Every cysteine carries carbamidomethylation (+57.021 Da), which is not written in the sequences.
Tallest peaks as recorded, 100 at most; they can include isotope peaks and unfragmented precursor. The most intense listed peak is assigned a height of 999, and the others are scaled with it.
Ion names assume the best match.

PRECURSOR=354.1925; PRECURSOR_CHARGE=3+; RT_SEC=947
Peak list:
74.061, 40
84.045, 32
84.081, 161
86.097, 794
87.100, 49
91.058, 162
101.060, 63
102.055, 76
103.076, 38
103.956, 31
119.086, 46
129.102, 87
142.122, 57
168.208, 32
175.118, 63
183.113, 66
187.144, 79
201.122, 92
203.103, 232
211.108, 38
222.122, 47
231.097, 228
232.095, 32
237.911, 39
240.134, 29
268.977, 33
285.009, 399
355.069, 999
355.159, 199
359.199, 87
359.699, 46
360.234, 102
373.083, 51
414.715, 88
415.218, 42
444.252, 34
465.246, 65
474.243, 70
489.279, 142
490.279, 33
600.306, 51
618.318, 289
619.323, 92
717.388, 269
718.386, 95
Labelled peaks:
  175.118 y1
  360.234 y3
  489.279 y4
  618.318 y5
  717.388 y6
  359.199 y6²⁺
  474.243 y8²⁺
  600.306 y5-H2O
  414.715 y7-H2O²⁺
  187.144 a2
  203.103 int(TE-CO)
  231.097 int(TE)
  74.061 T immonium
  84.045 E-H2O immonium
  84.081 K-NH3 immonium
  86.097 L/I immonium
  102.055 E immonium
  87.100 L/I immonium isotope
  359.699 y6²⁺ isotope
  415.218 y7-H2O²⁺ isotope
  490.279 y4 isotope
  619.323 y5 isotope
  718.386 y6 isotope
Suggested sequence: ITEVEEGKR [firm]
Modified residues: none
Monoisotopic mass: 1059.5560 Da
Mass error: -0.3 ppm
Matched intensity: 55%
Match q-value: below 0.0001
Source protein: 3-hydroxyacyl-[acyl-carrier-protein] dehydratase FabZ (fabZ, A0ABM5M211)
Protein positions: 23-31
Species: Bacillus atrophaeus
Order not fixed by the main ion series: T2-E3, G7-K8

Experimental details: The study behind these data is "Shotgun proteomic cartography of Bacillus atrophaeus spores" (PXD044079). The sample material stems from Bacillus atrophaeus ATCC 9372. Conditions of this sample: strain: ATCC 9372; material: spores; extract: SDS-PAGE single band, trypsin digest. Protease: trypsin. Note that the instrument was Q Exactive HF.